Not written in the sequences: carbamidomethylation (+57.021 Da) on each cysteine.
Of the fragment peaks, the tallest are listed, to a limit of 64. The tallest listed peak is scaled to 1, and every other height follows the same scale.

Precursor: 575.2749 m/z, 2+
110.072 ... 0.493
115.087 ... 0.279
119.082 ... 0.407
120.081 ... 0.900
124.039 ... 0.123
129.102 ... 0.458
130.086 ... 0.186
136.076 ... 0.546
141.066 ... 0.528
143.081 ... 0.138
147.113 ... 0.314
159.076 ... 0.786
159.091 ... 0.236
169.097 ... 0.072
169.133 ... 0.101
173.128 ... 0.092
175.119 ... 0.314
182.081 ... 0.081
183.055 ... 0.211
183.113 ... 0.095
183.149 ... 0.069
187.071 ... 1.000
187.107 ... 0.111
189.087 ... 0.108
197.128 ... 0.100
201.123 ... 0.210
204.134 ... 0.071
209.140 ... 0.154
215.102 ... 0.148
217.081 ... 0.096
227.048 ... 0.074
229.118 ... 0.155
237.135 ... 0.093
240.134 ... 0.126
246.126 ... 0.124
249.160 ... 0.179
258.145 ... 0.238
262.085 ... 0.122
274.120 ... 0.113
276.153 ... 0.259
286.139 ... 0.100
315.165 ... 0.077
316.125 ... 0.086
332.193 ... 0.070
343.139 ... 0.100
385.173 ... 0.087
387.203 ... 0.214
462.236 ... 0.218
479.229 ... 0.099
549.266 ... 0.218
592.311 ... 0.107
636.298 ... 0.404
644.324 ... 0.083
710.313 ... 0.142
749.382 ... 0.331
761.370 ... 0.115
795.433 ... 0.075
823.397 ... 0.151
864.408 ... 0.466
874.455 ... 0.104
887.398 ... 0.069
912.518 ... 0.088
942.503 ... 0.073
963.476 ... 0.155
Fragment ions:
147.113  y1 +K
276.153  y2 +E
462.236  y3 +W
549.266  y4 +S
636.298  y5 +S
749.382  y6 +L
864.408  y7 +D
963.476  y8 +V
187.071  b2 +GE
286.139  b3 +V
129.102  y1-H2O
130.086  y1-NH3
159.076  a2
258.145  a3
159.091  immonium W
Candidate peptides:
* GEVDLSSWEK - 99%
Elemental formula: C50H76N12O19
Monoisotopic mass: 1148.5350 Da
Error: +0.2 ppm
Intensity explained: 40%
Order not fixed by the main ion series: G1-E2

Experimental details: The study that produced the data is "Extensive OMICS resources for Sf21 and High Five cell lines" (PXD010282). Organisms in this study: Spodoptera frugiperda and Trichoplusia ni. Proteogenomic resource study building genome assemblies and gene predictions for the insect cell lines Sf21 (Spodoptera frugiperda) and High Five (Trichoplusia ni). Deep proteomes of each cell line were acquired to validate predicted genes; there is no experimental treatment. The sample: strain: Sf21; material: cells; extract: tryptic peptides, high pH reversed-phase prefractionated; method: MaxQuant Andromeda peak list, HCD FTMS. For digestion, trypsin was used. The software merged each recognised isotope cluster into one peak at charge 1.